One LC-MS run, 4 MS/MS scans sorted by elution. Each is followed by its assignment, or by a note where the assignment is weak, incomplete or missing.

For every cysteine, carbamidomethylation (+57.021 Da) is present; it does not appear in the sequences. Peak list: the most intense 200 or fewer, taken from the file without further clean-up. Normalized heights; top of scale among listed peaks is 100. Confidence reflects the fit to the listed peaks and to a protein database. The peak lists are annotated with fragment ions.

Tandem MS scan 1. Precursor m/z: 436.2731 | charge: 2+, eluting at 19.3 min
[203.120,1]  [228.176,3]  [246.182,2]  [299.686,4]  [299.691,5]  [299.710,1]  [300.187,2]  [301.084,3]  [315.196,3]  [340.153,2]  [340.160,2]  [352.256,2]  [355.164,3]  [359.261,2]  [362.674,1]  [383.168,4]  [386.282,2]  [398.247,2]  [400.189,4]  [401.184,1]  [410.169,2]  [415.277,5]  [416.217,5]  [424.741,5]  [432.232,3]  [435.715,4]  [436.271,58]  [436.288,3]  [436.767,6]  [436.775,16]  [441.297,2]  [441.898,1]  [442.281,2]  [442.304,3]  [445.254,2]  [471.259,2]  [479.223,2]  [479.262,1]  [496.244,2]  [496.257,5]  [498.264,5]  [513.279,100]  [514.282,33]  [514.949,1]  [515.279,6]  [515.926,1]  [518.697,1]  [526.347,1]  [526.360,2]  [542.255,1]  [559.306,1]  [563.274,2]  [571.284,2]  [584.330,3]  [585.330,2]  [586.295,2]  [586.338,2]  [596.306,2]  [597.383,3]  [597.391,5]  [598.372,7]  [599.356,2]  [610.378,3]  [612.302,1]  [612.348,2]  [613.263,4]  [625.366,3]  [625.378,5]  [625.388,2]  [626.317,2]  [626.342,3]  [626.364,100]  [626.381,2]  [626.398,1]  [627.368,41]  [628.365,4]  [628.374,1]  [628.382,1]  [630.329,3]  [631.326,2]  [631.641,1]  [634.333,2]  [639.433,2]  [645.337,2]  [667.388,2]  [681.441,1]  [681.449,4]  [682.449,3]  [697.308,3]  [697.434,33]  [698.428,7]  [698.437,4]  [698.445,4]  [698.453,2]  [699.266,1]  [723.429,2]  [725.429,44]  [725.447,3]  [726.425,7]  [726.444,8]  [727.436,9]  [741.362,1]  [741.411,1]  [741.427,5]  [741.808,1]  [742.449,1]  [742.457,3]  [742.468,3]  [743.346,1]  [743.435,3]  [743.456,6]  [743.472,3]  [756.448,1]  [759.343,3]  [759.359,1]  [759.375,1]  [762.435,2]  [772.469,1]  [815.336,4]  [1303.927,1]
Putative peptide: no reliable match

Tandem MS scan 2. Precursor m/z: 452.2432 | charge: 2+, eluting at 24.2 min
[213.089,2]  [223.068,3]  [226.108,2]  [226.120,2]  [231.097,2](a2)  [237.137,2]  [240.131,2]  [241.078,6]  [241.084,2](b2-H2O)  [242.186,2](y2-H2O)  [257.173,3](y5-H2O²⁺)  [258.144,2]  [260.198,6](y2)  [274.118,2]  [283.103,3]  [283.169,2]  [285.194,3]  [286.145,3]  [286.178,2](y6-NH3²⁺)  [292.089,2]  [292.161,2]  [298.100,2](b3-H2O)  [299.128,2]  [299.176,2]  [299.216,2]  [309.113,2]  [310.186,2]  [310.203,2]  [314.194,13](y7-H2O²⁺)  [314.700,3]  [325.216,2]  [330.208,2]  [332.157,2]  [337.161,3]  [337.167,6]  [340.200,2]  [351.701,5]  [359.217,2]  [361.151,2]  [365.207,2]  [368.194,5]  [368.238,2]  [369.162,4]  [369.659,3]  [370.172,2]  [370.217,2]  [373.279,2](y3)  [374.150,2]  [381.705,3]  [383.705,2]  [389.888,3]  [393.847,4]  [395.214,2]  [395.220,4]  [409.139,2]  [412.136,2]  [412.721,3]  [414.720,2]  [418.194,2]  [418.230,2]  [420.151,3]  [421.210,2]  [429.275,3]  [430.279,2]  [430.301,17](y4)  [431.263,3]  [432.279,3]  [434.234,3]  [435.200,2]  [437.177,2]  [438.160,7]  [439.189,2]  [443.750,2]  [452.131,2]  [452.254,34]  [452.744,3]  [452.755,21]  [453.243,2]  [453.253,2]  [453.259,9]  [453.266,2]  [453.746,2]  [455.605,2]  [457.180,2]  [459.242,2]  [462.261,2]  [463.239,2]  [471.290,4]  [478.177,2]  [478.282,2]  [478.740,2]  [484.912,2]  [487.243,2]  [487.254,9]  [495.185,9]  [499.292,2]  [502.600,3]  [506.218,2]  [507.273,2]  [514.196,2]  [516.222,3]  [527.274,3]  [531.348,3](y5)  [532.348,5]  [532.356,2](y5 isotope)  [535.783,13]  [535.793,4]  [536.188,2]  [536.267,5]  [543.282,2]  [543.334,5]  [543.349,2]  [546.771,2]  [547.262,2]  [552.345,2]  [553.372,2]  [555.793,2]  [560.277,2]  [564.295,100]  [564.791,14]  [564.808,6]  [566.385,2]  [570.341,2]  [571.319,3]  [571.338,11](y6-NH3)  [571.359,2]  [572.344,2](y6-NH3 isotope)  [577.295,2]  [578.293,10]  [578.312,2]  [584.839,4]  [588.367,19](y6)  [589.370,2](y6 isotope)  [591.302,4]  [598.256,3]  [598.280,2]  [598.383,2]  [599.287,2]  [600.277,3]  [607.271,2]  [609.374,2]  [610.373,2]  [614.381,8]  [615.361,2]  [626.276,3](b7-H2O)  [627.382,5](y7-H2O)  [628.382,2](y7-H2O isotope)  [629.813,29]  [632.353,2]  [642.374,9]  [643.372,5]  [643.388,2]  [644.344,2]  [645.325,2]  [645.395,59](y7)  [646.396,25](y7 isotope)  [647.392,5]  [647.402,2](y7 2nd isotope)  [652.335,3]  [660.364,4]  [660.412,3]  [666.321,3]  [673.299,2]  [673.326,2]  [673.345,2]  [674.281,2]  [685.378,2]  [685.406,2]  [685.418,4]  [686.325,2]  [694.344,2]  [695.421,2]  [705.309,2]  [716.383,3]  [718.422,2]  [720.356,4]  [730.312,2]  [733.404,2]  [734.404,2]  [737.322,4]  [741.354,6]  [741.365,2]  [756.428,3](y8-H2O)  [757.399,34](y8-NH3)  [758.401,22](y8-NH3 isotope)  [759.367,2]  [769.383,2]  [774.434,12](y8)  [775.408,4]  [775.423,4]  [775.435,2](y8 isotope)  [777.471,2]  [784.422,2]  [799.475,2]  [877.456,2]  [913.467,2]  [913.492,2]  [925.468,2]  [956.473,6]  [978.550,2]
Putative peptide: EEGGTGILK
Conf.: 0.98

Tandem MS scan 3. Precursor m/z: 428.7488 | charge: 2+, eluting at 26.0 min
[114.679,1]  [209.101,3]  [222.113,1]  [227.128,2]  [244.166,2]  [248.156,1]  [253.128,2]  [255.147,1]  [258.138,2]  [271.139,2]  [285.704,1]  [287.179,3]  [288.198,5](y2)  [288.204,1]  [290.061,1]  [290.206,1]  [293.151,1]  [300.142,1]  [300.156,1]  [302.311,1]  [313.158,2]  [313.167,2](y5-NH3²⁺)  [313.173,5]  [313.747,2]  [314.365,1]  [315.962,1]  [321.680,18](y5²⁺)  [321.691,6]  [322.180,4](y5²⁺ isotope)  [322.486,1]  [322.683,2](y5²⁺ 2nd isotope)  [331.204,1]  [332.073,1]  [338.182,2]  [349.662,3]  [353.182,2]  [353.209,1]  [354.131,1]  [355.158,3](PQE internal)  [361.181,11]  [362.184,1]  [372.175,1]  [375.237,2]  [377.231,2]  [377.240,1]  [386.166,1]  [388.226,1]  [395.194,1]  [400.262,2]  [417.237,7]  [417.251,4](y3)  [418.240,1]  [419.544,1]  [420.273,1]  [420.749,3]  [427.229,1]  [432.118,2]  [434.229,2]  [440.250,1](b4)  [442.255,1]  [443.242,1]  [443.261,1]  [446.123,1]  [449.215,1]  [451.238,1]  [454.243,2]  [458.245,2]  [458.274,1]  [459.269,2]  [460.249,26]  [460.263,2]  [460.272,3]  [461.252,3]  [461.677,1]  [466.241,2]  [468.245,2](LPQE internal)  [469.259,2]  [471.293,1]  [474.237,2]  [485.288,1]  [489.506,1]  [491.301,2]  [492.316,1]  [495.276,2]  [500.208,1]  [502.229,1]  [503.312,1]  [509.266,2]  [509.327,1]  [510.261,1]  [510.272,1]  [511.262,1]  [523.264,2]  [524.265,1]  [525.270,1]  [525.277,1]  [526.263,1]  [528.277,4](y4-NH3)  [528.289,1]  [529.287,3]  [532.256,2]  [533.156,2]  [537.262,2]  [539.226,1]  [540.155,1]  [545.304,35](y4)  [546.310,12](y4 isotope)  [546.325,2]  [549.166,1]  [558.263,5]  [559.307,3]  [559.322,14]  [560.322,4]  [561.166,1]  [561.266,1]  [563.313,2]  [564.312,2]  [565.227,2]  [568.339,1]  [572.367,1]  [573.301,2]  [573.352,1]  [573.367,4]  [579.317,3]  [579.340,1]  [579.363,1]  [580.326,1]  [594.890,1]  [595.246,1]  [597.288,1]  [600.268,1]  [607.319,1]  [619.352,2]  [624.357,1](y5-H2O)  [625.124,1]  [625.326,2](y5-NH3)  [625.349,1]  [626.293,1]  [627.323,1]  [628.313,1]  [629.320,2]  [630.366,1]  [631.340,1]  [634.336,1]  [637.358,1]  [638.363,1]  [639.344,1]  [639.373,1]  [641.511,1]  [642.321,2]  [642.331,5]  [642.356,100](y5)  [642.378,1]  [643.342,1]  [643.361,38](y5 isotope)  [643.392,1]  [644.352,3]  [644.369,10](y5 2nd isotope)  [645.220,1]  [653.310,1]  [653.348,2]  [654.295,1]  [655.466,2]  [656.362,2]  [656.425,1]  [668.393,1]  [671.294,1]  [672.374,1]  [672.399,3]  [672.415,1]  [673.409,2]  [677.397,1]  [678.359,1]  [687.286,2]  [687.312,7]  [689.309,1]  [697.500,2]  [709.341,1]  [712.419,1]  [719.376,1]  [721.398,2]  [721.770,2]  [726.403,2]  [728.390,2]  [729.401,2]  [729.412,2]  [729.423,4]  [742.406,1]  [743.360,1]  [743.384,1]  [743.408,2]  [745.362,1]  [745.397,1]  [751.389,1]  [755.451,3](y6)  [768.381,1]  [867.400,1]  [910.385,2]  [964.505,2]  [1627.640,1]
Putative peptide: TLPQEIR
Conf.: 0.80
Lower-ranked matches: anything else [0.20]

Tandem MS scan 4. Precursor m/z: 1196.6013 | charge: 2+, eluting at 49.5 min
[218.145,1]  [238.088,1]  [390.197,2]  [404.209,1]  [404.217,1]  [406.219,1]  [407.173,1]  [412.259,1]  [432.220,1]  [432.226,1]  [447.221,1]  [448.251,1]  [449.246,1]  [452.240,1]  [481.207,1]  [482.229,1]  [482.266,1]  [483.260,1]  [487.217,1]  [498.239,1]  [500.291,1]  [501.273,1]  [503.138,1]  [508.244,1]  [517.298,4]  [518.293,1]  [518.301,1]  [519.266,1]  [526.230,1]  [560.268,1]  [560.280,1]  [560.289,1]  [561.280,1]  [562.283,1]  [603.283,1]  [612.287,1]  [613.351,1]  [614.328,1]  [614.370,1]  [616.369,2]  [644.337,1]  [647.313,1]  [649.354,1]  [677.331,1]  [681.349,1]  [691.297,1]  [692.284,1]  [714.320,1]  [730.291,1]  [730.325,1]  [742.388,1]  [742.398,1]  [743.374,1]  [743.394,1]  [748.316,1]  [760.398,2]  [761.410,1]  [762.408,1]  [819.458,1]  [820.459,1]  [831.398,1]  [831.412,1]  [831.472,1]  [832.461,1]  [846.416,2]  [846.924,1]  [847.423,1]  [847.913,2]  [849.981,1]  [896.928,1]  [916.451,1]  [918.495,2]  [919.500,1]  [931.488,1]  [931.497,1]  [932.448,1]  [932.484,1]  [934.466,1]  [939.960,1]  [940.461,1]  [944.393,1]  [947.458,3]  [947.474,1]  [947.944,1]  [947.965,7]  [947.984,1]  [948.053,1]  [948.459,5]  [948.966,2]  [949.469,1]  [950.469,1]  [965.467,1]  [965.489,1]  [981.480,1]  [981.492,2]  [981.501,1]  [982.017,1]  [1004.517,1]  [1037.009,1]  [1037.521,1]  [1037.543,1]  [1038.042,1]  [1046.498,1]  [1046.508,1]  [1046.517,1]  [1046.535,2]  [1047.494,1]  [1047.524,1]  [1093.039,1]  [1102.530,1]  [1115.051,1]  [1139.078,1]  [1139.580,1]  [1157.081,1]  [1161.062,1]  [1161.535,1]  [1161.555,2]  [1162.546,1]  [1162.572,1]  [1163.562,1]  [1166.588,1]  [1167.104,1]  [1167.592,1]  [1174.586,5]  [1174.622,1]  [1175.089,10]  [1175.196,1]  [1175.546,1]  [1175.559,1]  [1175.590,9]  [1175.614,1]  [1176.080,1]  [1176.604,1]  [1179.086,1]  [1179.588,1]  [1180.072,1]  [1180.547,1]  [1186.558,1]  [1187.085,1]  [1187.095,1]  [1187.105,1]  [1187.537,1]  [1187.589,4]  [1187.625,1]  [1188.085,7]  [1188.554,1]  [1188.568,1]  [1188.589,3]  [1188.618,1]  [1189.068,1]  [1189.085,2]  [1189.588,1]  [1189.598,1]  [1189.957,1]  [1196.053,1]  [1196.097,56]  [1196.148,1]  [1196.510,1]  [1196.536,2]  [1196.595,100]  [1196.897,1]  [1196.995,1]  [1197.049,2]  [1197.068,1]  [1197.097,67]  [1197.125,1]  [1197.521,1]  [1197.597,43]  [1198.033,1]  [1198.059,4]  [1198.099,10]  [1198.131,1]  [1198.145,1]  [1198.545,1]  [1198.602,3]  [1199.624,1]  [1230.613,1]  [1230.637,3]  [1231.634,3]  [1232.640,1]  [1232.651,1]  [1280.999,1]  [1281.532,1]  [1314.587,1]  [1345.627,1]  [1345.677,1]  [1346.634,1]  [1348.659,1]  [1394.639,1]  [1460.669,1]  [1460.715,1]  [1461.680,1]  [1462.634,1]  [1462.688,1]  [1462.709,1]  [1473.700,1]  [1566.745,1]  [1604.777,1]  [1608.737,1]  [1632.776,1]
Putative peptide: unidentified

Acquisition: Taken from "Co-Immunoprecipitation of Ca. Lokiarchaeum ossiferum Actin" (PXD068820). The sample originates from Candidatus Lokiarchaeum ossiferum. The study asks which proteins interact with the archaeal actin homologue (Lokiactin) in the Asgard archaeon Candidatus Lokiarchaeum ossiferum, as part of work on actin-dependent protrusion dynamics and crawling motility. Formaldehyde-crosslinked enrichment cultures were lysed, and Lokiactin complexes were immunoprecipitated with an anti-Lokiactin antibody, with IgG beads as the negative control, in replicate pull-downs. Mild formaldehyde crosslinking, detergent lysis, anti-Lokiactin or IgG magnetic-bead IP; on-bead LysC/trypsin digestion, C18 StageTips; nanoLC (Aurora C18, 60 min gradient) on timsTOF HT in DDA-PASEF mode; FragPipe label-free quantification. Conditions of this sample: material: formaldehyde-crosslinked cell lysate; treatment: anti-Lokiactin antibody pull-down; extract: immunoprecipitation, on-bead digest. The proteins had been digested by trypsin. What were the spectra measured on? timsTOF HT.